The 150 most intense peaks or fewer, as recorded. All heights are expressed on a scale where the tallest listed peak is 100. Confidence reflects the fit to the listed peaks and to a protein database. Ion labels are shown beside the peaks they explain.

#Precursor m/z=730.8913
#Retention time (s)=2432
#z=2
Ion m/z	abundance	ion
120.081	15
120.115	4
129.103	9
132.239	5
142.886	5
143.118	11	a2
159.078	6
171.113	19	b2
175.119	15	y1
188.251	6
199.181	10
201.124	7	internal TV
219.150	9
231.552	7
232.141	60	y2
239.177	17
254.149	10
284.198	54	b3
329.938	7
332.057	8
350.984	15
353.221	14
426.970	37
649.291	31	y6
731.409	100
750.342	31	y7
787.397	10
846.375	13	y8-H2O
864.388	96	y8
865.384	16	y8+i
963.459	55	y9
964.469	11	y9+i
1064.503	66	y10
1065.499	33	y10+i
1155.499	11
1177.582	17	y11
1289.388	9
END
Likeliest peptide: GLLLTVNTSSQN[+0.9840]GR
Probability correct: 0.98
Molecular formula: C60H105N19O23; Precursor neutral mass: 1459.768 Da

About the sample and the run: Sample source (organism): Homo sapiens. Digestion protease: trypsin. Method used for fragmentation: HCD.